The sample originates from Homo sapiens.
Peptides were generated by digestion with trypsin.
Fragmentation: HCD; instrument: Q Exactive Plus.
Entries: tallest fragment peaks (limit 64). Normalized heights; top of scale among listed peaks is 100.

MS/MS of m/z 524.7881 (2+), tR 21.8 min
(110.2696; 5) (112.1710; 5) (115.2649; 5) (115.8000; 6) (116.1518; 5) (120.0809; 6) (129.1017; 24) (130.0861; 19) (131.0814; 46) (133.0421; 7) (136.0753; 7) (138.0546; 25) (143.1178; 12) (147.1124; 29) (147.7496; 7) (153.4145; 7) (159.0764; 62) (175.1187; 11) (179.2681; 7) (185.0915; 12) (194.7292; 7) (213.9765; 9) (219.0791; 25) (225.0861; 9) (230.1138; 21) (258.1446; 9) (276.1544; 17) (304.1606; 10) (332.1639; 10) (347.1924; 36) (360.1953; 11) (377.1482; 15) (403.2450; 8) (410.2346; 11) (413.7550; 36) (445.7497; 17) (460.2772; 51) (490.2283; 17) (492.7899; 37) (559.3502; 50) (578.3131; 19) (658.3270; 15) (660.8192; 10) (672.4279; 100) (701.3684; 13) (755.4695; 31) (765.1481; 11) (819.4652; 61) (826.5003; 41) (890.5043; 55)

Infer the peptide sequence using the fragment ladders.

Precursor (2+) at m/z 524.7881: neutral mass 1047.562 Da.

The y series is read from the C-terminus and starts from water plus a proton (19.018):
y1 147.1124: +128.0946 = K
y2 276.1544: +129.0420 = E
y3 347.1924: +71.0380 = A
y4 460.2772: +113.0848 = L/I
y5 559.3502: +99.0730 = V
y6 672.4279: +113.0777 = L/I
y7 819.4652: +147.0373 = M(+15.99)
y8 890.5043: +71.0391 = A
Final y -> MH+: 158.06 = tentatively A + S, or G + T, order unknown

The b ions, taken from the N-terminus, build up from a proton (1.007):
b2 159.0764: +158.0691 = tentatively A + S, or G + T, order unknown
b3 230.1138: +71.0374 = A
b4 377.1482: +147.0344 = M(+15.99)
b5 490.2283: +113.0801 = L/I

Sequence with mass gaps: (158.0691 Da)AM[Oxidation]LVLAEK. L = Leu or Ile.

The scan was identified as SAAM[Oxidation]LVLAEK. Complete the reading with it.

158.0691 Da is SA, whose residues add up to 158.069.
The peptide's calculated mass is 1047.563 Da.

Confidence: 99%
Ions assigned: y1 = 147.1124, y2 = 276.1544, y3 = 347.1924, y4 = 460.2772, y5 = 559.3502, y6 = 672.4279, y7 = 819.4652, y7(2+) = 410.2346, y8 = 890.5043, y8(2+) = 445.7497, b2 = 159.0764, b3 = 230.1138, b4 = 377.1482, b5 = 490.2283, y1-H2O = 129.1017, y1-NH3 = 130.0861, y2-H2O = 258.1446, y7-CH4SO = 755.4695, y8-CH4SO = 826.5003, y8-CH4SO(2+) = 413.7550, a2 = 131.0814, precursor-CH4SO(2+) = 492.7899, int(AM[Oxidation]) = 219.0791, int(AM[Oxidation]L) = 332.1639, int(M[Oxidation]LV) = 360.1953